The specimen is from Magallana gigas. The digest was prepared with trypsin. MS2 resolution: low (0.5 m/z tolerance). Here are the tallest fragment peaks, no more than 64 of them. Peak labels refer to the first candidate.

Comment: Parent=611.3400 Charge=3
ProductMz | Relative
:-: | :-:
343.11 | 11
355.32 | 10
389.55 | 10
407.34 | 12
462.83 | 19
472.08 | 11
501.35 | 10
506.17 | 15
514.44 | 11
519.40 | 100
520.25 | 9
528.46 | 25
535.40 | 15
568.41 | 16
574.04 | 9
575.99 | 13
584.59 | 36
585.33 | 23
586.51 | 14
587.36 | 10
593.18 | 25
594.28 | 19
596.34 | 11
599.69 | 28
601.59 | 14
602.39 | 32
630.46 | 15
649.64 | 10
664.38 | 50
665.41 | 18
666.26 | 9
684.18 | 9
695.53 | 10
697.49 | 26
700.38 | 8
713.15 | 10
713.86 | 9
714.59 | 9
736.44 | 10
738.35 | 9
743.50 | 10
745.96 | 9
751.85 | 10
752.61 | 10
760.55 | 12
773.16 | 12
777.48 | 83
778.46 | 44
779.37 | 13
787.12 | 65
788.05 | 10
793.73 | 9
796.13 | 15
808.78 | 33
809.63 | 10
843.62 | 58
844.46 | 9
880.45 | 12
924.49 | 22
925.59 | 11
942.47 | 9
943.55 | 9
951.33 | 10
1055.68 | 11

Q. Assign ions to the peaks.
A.
407.34  y_3 +FLK
535.40  y_4 +Q
664.38  y_5 +E
777.48  y_6 +L
568.41  y_10^2
796.13  y_14^2
355.32  b_3 +LQI
697.49  b_6 +DNI
942.47  b_9 +TGS
472.08  b_9^2
1055.68  b_10 +I
528.46  b_10^2
649.64  b_12^2 +LE
787.12  b_14^2 +QF
843.62  b_15^2 +L
519.40  b_10-H2O^2
665.41  y_5 13C
778.46  y_6 13C

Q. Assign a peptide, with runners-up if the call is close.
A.
1. LQIDNITGSILEQFLK: high, 90%

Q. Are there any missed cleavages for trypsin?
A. Zero missed sites.

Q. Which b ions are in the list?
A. b3, b6, b9, b10, b12, b14 and b15.